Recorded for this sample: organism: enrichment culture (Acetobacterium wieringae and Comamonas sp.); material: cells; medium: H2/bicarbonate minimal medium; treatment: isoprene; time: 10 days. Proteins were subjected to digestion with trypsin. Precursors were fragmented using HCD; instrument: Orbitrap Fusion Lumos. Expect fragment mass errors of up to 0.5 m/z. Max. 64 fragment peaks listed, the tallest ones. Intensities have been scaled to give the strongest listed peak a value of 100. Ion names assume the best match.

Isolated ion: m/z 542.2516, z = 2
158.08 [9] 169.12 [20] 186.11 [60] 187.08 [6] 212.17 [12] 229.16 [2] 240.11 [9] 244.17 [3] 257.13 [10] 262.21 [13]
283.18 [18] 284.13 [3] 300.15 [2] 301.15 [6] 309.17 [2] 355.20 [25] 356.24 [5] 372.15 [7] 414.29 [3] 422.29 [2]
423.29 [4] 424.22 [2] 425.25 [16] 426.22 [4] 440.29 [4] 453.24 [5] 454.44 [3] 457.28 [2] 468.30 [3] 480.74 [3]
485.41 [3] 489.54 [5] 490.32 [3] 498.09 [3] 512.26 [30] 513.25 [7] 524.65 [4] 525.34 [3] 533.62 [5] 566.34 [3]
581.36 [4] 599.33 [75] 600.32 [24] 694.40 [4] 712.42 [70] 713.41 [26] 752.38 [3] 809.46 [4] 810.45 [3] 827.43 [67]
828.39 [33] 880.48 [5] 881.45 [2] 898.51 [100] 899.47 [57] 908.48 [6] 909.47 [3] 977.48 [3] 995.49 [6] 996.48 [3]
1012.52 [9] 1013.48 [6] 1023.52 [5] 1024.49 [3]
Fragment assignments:
y8	898.51
y5	599.33
y6	712.42
y7	827.43
b2	186.11
y8 M+1	899.47
y7 M+1	828.39
y4	512.26
y6 M+1	713.41
b4-NH3	355.20
y5 M+1	600.32
b2-NH3	169.12
y3	425.25
y2	262.21
b3	257.13
a2	158.08
y9	1012.52
b3-NH3	240.11
b4	372.15
y4 M+1	513.25
y9-NH3	995.49
y9 M+1	1013.48
y8-H2O	880.48
b4-NH3 M+1	356.24
y3 M+1	426.22
y6-H2O	694.40
y5-H2O	581.36
y7-H2O	809.46
b5-NH3	468.30
y9-NH3 M+1	996.48
y2-H2O	244.17
y7++	414.29
b5	485.41
a5	457.28
y5++	300.15
a3	229.16
Peptide candidates:
1) ANADLSSYDK | 99%
Modified residues: none | Formula: C45H70N12O19 | Calculated mass: 1082.4880 Da | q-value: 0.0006 | Neutral mass: 1082.489 Da | Residues the ladder does not order: D9-K10